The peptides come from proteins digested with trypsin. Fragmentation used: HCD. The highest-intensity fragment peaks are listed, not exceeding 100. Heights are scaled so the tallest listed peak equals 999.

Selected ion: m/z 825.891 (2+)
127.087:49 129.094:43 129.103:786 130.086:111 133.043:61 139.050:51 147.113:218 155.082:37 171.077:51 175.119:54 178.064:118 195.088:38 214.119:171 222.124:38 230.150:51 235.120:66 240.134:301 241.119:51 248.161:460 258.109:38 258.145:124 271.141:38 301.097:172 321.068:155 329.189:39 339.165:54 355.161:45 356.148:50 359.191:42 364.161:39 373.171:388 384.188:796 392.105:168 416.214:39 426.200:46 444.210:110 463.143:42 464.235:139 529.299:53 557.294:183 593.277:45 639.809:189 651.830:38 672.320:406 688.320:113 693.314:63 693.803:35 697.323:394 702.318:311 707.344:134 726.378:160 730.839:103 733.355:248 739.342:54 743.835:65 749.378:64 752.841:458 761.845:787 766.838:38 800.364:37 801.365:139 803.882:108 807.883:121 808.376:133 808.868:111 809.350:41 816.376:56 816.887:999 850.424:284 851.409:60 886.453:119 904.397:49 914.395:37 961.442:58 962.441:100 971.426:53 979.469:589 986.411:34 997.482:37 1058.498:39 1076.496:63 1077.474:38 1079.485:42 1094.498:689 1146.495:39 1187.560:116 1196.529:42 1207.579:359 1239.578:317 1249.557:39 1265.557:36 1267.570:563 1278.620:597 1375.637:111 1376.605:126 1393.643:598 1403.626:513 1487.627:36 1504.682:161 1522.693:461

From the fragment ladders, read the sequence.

Neutral precursor mass: 1649.767 Da, from m/z 825.891 at charge 2+.

Reading the y ions from the C-terminus, with water plus a proton (19.018) as the start:
y1 147.113: +128.095 = K
y2 248.161: +101.048 = T
y4 464.235: +216.074 = a mass that would fit D + T, or E + S
y5 593.277: +129.042 = E
y6 749.378: +156.101 = R
y7 850.424: +101.046 = T
y8 979.469: +129.045 = E
y9 1094.498: +115.029 = tentatively D
y10 1207.579: +113.081 = L/I
y11 1278.620: +71.041 = A
y12 1393.643: +115.023 = D
y13 1522.693: +129.050 = E
Step from the final y ion to the whole peptide (MH+): 128.08 = K

b series, N-terminal end first, starting from the mass of a proton (1.007):
b2 258.145: +257.138 = a mass that would fit E + K, or R + T
b3 373.171: +115.026 = D
b4 444.210: +71.039 = A
b5 557.294: +113.084 = L/I
b6 672.320: +115.026 = tentatively D
b7 801.365: +129.045 = E
b(n) 1187.560: +386.195 = a gap (residues unknown)
b(n) 1403.626: +216.066 = a mass that would fit D + T, or E + S
b(n) 1504.682: +101.056 = T
Remaining mass between the last b ion and MH+ - H2O: 128.08 = K

So far the sequence reads KEDAL[115.026]ETRE[216.066]TK, with masses in place of the unread parts. Each L may be isoleucine.

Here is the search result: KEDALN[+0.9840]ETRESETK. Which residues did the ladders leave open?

Gap 115.026 -> N[+0.9840] (115.027)
Gap 216.066 -> SE (216.075)
The whole peptide comes to 1649.774 Da, against 1649.767 measured.

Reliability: 99%
Ions assigned: [(816.887, "prec-H2O++"), (761.845, "y13++"), (129.103, "y1-H2O"), (1094.498, "y9"), (1393.643, "y12"), (1278.620, "y11"), (979.469, "y8"), (1403.626, "b12"), (1522.693, "y13"), (248.161, "y2"), (752.841, "b13++"), (672.320, "b6"), (697.323, "y12++"), (373.171, "b3"), (1207.579, "y10"), (702.318, "b12++"), (240.134, "b2-H2O"), (850.424, "y7"), (147.113, "y1"), (639.809, "y11++"), (557.294, "b5"), (1504.682, "b13"), (464.235, "y4"), (801.365, "b7"), (1376.605, "y12-NH3"), (258.145, "b2"), (1187.560, "b10"), (688.320, "y12-H2O++"), (130.086, "y1-NH3"), (1375.637, "y12-H2O"), (444.210, "b4"), (962.441, "y8-NH3"), (743.835, "b13-H2O++"), (749.378, "y6"), (1076.496, "y9-H2O"), (693.314, "b12-H2O++"), (529.299, "a5"), (230.150, "a2"), (241.119, "b2-NH3"), (356.148, "b3-NH3"), (426.200, "b4-H2O"), (593.277, "y5"), (355.161, "b3-H2O"), (359.191, "y3-H2O"), (416.214, "a4"), (1077.474, "y9-NH3"), (693.803, "b12-NH3++")]